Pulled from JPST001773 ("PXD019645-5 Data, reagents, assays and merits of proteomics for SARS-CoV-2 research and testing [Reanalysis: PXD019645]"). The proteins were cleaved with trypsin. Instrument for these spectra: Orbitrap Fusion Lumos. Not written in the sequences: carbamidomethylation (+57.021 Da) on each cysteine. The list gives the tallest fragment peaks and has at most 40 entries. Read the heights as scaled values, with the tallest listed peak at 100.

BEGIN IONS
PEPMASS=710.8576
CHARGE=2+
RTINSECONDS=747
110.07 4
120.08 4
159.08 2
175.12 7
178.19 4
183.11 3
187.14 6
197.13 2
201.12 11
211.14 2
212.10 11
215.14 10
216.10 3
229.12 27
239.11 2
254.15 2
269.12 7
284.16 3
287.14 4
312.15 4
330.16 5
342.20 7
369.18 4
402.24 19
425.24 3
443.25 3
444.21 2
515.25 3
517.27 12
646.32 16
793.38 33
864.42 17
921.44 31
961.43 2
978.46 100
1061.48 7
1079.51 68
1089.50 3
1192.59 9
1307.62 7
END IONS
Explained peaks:
imm F 120.08
int TG 159.08
y1 175.12
int LT-CO 187.14
int LT-H2O 197.13
a2 201.12
int LT 215.14
int TGG 216.10
b2 229.12
int TGGA 287.14
int DLT-H2O 312.15
int DLT 330.16
b3 342.20
y3 402.24
b4-H2O 425.24
b4 443.25
y4 517.27
y5 646.32
y6 793.38
y7 864.42
y8 921.44
y9-NH3 961.43
y9 978.46
y10 1079.51
y11 1192.59
y12 1307.62
Rank 1: LDLTGGAFEDNLR - 0.99
Elemental formula: C61H97N17O22
Calculated monoisotopic mass: 1419.6994 Da
Precursor mass error: +0.9 ppm
Cleavages seen: 11 of 12
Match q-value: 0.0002
Order not fixed by the main ion series: N11-L12